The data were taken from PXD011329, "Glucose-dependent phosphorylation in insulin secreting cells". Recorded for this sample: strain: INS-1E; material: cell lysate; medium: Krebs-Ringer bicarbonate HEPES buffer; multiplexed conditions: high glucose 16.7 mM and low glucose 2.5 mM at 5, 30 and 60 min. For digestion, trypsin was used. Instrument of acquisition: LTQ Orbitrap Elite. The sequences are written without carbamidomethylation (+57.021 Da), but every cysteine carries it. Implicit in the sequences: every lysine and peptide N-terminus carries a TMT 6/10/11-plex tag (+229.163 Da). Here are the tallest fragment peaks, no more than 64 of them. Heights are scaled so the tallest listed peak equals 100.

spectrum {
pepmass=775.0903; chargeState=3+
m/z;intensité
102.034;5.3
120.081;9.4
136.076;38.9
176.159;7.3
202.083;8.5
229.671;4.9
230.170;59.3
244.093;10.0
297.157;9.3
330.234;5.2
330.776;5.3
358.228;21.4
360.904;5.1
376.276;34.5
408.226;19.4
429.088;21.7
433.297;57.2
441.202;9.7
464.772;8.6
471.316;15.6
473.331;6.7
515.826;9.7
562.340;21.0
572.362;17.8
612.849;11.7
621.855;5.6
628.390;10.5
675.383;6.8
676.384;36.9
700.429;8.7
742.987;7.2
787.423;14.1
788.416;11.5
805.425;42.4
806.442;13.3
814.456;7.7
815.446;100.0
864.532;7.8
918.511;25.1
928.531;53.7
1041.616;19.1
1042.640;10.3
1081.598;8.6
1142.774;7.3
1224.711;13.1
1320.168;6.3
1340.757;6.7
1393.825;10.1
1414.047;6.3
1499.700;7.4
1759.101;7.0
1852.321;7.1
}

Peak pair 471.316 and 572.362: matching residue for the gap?
A difference of 101.046 is observed; it matches threonine (T), residue mass 101.048.

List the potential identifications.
{"QLTQDLLNSYIENEGK": "99%"}

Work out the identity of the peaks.
- Imm-Y, 136.076
- internal NS, 202.083
- cleaved tag, 230.170
- internal QD, 244.093
- a_1, 330.234
- b_1, 358.228
- y_1, 376.276
- y_2, 433.297
- b_2, 471.316
- y_3, 562.340
- b_3, 572.362
- y_4, 676.384
- y_5-H2O, 787.423
- y_5, 805.425
- b_5, 815.446
- y_6, 918.511
- b_6, 928.531
- b_7, 1041.616

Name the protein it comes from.
Heat shock 70 kDa protein 4L (Hspa4l, F7F2F3), residues 770 to 785.

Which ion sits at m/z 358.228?
m/z 358.228 is identified as b_1, representing the first residue (Q), charge 1+.

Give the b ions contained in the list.
b1, b2, b3, b5, b6 and b7.